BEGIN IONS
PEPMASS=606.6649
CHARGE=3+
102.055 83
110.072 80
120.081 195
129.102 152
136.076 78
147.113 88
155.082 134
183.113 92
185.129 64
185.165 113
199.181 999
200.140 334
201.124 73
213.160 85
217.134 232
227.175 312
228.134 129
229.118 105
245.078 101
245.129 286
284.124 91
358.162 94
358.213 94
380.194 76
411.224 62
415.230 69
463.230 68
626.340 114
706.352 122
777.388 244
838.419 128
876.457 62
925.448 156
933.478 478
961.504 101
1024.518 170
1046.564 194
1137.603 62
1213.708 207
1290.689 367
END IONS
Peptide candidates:
1. IIATEPFLGVAASHTYK (confidence 99%)
PTMs: none | Error: +0.3 ppm | Matched intensity: 66% | Protein match: Branched-chain-amino-acid aminotransferase 2 (ilvK, P39576) | Organism: Bacillus subtilis | Measured neutral mass: 1816.973 Da | Termini: one end was not made by the enzyme | Order not shown by the fragments: A3-E5, P6-F7, A12-H14, T15-Y16
Peak assignments:
* 102.055 = imm(E)
* 110.072 = imm(H)
* 120.081 = imm(F)
* 129.102 = y1-H2O+
* 136.076 = imm(Y)
* 147.113 = y1+
* 185.129 = internal-IA
* 199.181 = a2+
* 217.134 = internal-PF-CO
* 227.175 = b2+
* 228.134 = internal-GVA
* 245.129 = internal-PF
* 358.213 = internal-PFL
* 380.194 = y7-H2O++
* 411.224 = y3+
* 706.352 = y6+
* 777.388 = y7+
* 876.457 = y8+
* 933.478 = y9+
* 1046.564 = y10+
* 1290.689 = y12+

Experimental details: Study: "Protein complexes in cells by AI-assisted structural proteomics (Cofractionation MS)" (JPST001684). The sample under study is from Bacillus subtilis subsp. subtilis str. 168. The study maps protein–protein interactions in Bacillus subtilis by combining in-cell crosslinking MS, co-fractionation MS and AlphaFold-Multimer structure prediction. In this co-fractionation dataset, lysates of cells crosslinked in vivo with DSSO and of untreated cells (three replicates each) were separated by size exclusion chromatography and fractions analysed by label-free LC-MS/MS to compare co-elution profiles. Recorded for this sample: strain: 168. The peptides come from proteins digested with trypsin. For these measurements the instrument was Q Exactive.